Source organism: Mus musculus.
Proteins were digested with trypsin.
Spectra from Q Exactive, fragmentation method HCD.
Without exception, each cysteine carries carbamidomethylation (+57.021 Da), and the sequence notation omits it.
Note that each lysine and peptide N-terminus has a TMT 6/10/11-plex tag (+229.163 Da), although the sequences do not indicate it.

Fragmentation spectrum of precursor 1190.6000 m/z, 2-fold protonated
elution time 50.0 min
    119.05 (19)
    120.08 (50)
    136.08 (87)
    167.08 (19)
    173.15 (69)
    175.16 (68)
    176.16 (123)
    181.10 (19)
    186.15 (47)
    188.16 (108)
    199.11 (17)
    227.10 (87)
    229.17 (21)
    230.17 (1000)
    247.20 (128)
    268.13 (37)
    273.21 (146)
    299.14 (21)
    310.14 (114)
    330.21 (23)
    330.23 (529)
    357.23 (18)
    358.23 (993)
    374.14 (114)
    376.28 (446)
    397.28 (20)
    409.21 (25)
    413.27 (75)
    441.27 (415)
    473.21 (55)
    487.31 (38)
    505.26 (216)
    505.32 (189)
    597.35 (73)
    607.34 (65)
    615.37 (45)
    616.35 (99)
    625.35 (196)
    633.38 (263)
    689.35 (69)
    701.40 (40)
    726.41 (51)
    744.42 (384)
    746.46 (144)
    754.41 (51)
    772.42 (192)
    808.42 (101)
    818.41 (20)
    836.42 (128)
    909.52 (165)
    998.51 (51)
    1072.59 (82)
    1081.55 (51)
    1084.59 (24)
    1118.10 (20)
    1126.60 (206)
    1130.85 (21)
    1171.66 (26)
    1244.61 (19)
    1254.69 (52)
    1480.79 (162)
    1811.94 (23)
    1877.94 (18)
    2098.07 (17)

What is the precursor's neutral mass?
2379.185 Da = 2 × (m/z − 1.00728).

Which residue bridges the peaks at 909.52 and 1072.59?
The gap equals 163.07 and corresponds to tyrosine (Y), which has a residue mass of 163.06.

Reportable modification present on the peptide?
Yes. To report: oxidation on M2 and oxidation on M8.

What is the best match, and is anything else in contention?
QM(+15.99)PSFPEM(+15.99)VYYIQEK
Match confidence: very high

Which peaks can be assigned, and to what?
376.28 = y(1) +K; 505.32 = y(2) +E; 633.38 = y(3) +Q; 746.46 = y(4) +I; 909.52 = y(5) +Y; 1072.59 = y(6) +Y; 1171.66 = y(7) +V; 358.23 = b(1) +Q; 505.26 = b(2) +M(+15.99); 689.35 = b(4) +PS; 836.42 = b(5) +F; 487.31 = y(2)-H2O; 615.37 = y(3)-H2O; 616.35 = y(3)-NH3; 1254.69 = y(8)-CH4SO; 1480.79 = y(10)-CH4SO; 1811.94 = y(13)-CH4SO; 441.27 = b(2)-CH4SO; 625.35 = b(4)-CH4SO; 772.42 = b(5)-CH4SO; 818.41 = b(5)-H2O; 998.51 = b(7)-CH4SO; 1244.61 = b(9)-CH4SO; 330.23 = a(1); 808.42 = a(5); 199.11 = internal PE-CO; 227.10 = internal PE; 374.14 = internal PEM(+15.99); 473.21 = internal PEM(+15.99)V; 120.08 = F immonium; 136.08 = Y immonium; 230.17 = whole tag

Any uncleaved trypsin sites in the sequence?
No site was missed.

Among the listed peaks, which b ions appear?
b1, b2, b4 and b5.

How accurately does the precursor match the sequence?
Taking 1190.6021 as the calculated m/z, the error equals -1.8 ppm.

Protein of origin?
Proteasome adapter and scaffold protein ECM29 (Ecpas, Q6PDI5), residues 548 to 562.